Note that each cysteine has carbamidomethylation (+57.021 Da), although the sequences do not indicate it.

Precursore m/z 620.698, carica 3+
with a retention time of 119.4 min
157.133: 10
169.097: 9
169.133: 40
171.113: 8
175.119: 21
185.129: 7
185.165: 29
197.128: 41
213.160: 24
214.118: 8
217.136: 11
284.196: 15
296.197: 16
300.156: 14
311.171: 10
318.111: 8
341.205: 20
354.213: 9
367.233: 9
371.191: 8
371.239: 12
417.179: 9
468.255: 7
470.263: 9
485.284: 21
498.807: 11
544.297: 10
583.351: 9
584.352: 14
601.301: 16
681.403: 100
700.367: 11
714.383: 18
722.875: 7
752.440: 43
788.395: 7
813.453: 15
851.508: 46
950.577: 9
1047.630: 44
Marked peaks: 175.119 (y1) | 371.239 (y3) | 485.284 (y4) | 584.352 (y5) | 681.403 (y6) | 341.205 (y6^2) | 752.440 (y7) | 851.508 (y8) | 950.577 (y9) | 1047.630 (y10) | 213.160 (b2) | 284.196 (b3) | 714.383 (b7) | 813.453 (b8) | 354.213 (y3-17) | 468.255 (y4-17) | 185.165 (a2) | 157.133 (internal-LA-28) | 169.097 (internal-AP) | 169.133 (internal-VP-28) | 171.113 (internal-VA) | 185.129 (internal-LA) | 197.128 (internal-VP) | 214.118 (internal-VN) | 296.197 (internal-VPV) | 300.156 (internal-ALD) | 311.171 (internal-PVN) | 318.111 (internal-DAM) | 367.233 (internal-PVVA) | 371.191 (internal-ALDA) | 417.179 (internal-DAMV)
Leading candidate: VLALDAMVPVVAPVNPVR
Confidence: very strong, 99%
Theoretical neutral mass: 1859.0703 Da; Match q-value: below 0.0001; Protein match: OmpA domain protein (SPO0055, Q5LWK2); Protein's organism: Ruegeria pomeroyi; Neutral mass: 1859.072 Da; Stretches of unproven order: V1-L2, L4-M7, P16-V17

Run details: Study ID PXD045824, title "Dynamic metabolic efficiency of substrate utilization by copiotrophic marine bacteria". Organisms in this study: Alteromonas macleodii and Ruegeria pomeroyi DSS-3. Sample conditions: strain: DSS-3; material: cells; medium: glucose + acetate. The protease here was trypsin. Which instrument? Orbitrap Fusion.